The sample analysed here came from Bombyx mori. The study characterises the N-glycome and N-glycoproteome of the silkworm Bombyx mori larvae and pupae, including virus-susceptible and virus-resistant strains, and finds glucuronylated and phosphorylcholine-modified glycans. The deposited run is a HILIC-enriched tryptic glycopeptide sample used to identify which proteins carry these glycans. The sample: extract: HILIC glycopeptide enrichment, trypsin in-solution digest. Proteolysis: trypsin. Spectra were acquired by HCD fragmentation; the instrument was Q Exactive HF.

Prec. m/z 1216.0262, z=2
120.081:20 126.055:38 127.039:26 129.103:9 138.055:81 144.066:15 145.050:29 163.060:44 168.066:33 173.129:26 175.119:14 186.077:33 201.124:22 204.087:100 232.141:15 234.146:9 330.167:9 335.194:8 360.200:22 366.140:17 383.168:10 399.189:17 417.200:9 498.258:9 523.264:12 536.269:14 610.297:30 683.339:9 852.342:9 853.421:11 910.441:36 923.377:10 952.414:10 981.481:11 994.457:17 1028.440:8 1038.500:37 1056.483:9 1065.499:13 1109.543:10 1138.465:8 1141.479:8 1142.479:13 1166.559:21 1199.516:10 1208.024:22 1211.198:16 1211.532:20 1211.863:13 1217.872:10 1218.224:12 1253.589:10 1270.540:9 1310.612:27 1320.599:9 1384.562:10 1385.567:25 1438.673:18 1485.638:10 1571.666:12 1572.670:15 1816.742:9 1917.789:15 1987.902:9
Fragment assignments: 120.081 -> immonium F, 129.103 -> y1-H2O, 173.129 -> a2, 201.124 -> b2, 234.146 -> y2, 330.167 -> b3, 335.194 -> y3, 399.189 -> b4-H2O, 417.200 -> b4, 498.258 -> b5-H2O, 536.269 -> y5, 683.339 -> y6, 1141.479 -> y10, 1384.562 -> y12
Candidate: TVESVTDESVDQNNDDFSNTSK, highly likely, 90%
Mods: none | Formula: C97H151N27O46 | Theoretical neutral mass: 2430.0307 Da | Mass error: +3.0 ppm | Cleavages seen: 9 of 21 | Organism: Bombyx mori | Precursor neutral mass: 2430.038 Da